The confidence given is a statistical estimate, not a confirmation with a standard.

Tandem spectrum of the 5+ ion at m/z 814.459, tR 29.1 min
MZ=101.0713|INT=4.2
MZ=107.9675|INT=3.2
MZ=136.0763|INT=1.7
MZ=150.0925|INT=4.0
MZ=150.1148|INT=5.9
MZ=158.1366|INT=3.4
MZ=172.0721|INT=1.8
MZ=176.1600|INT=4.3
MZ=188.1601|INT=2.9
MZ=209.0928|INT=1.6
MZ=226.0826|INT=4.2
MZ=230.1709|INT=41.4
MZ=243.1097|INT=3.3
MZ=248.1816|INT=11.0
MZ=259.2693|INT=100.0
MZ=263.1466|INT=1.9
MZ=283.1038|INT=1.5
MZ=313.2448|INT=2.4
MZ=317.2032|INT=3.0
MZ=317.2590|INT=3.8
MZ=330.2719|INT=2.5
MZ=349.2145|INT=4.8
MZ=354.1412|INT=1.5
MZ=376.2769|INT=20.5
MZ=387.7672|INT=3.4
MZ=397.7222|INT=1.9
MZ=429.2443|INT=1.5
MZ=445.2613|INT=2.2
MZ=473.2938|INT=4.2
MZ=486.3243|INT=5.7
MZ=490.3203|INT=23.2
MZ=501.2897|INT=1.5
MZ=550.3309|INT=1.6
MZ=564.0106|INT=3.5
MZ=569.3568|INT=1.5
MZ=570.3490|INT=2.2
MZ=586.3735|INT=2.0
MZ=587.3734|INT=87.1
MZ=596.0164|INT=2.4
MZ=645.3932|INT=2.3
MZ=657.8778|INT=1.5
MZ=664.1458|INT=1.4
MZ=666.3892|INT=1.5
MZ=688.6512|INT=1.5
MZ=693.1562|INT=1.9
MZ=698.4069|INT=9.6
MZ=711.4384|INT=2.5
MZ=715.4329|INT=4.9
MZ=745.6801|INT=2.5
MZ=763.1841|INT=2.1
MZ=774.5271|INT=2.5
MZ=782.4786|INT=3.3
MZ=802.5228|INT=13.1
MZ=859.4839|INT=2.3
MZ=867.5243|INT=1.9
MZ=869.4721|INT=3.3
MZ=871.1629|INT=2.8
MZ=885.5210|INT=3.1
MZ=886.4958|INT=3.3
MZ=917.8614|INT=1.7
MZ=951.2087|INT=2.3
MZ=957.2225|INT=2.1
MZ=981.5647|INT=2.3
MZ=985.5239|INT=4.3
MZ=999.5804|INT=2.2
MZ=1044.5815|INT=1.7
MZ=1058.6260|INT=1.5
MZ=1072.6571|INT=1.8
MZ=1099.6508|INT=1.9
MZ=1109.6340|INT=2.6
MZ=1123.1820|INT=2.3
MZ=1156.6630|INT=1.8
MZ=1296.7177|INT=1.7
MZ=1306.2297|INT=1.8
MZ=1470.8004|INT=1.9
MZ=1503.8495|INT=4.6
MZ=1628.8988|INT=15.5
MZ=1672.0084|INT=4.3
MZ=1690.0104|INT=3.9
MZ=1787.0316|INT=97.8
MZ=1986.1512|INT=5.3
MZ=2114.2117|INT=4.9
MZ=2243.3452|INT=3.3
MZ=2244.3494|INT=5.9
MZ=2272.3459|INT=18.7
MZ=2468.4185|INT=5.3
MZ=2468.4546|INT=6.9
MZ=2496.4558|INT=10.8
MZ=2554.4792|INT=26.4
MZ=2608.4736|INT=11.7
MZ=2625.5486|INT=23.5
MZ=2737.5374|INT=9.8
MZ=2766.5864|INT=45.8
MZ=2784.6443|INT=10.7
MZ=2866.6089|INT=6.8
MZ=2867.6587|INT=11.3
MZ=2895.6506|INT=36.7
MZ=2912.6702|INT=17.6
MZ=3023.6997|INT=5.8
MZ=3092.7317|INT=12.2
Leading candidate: (+229.16)-SQK(+229.16)PAETNK(+229.16)N(+0.98)K(+229.16)QPQGVNQQSAGNQPNK(+229.16) isolated at M+1
P(correct): 85%
Modified residues: a TMT 6/10/11-plex tag on the N-terminus, a TMT 6/10/11-plex tag on K3, a TMT 6/10/11-plex tag on K9, deamidation on N10, a TMT 6/10/11-plex tag on K11 and a TMT 6/10/11-plex tag on K27
Calculated monoisotopic mass: 4066.2534 Da
Share of listed intensity explained: 53%
Bonds covered: 17 of 26
Species: Bacillus subtilis
Neutral mass: 4067.259 Da (M+1 peak)
Residues the ladder does not order: P4-E6, T7-N8, P13-G15, V16-Q18, S20-A21, G22-N23
What each peak is:
* 101.0713 = imm Q
* 172.0721 = int(GN)
* 230.1709 = tag ion
* 243.1097 = int(NQ)
* 317.2032 = b1
* 376.2769 = y1
* 445.2613 = b2
* 473.2938 = y2-NH3
* 486.3243 = int(QK(+229.16))
* 490.3203 = y2
* 550.3309 = b6++
* 570.3490 = y3-NH3
* 587.3734 = y3
* 657.8778 = b8++
* 698.4069 = y4-NH3
* 711.4384 = int(K(+229.16)QPQ)
* 715.4329 = y4
* 774.5271 = a3
* 802.5228 = b3
* 869.4721 = y6-NH3
* 886.4958 = y6
* 1072.6571 = b11++
* 1099.6508 = b6
* 1503.8495 = b19-NH3++
* 1672.0084 = b9
* 1787.0316 = b10
* 2244.3494 = a12
* 2272.3459 = b12
* 2554.4792 = b15
* 2867.6587 = a18
* 2895.6506 = b18
* 3023.6997 = b19
* 3092.7317 = b20-H2O

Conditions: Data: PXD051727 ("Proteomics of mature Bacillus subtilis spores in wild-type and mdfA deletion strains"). The origin of the sample is Bacillus subtilis PY79. Sample conditions: strain: PY79; material: mature spores; extract: high pH reversed-phase peptide fraction; fraction: 5. The protein sample was treated with trypsin for digestion. Instrument: Orbitrap Fusion.